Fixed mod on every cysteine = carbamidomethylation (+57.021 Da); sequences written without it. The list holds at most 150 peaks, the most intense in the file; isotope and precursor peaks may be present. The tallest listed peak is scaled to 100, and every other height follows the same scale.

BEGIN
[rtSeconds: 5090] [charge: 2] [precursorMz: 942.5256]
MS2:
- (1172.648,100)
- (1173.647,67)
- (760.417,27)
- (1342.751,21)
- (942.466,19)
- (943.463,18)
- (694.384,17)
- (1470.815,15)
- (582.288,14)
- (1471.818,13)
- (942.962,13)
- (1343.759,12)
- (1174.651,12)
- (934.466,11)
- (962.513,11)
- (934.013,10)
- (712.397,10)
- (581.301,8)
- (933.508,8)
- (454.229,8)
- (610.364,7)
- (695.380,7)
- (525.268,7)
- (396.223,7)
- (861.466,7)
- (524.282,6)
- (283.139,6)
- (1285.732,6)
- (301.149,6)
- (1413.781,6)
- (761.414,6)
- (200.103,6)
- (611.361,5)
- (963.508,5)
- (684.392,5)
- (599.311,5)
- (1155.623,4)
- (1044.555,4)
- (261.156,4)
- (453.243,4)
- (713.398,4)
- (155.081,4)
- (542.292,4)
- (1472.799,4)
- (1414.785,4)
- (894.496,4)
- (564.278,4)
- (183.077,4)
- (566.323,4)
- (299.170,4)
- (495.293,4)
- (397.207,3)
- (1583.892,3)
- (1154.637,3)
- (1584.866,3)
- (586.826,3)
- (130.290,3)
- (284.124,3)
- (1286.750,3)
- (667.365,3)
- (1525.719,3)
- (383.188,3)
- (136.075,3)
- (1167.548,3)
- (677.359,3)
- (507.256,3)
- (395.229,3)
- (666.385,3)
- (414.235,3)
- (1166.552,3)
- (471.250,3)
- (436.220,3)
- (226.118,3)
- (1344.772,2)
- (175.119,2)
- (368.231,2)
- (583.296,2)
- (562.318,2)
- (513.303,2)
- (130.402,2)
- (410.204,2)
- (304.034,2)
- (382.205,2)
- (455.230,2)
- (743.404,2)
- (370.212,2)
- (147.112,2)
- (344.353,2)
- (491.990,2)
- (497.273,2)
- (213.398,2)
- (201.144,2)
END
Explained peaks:
147.112 → y1 +K
261.156 → y2 +N
562.318 → y5 +STI
760.417 → y7 +PT
861.466 → y8 +T
962.513 → y9 +T
1172.648 → y11 +PI
586.826 → y11^2
1285.732 → y12 +L
1342.751 → y13 +G
1413.781 → y14 +A
1470.815 → y15 +G
1583.892 → y16 +L
200.103 → b2 +QA
301.149 → b3 +T
414.235 → b4 +L
471.250 → b5 +G
542.292 → b6 +A
599.311 → b7 +G
712.397 → b8 +L
1154.637 → y11-18
1155.623 → y11-17
183.077 → b2-17
283.139 → b3-18
284.124 → b3-17
396.223 → b4-18
397.207 → b4-17
453.243 → b5-18
454.229 → b5-17
524.282 → b6-18
525.268 → b6-17
581.301 → b7-18
582.288 → b7-17
694.384 → b8-18
933.508 → prec-18^2
934.013 → prec-17^2
299.170 → int(LGAG)
455.230 → b5-17 M+1
583.296 → b7-17 M+1
713.398 → b8 M+1
761.414 → y7 M+1
963.508 → y9 M+1
1173.647 → y11 M+1
1174.651 → y11 M+2
1343.759 → y13 M+1
1344.772 → y13 M+2
1414.785 → y14 M+1
1471.818 → y15 M+1
Candidates: {"QATLGAGLPITTPTSTINK": "99%"}
Monoisotopic mass: 1883.0364 Da | Share of listed intensity explained: 73% | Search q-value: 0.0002 | Observed mass: 1883.037 Da

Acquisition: Digested with trypsin. Fragmentation was carried out by HCD, with Q Exactive HF as the instrument.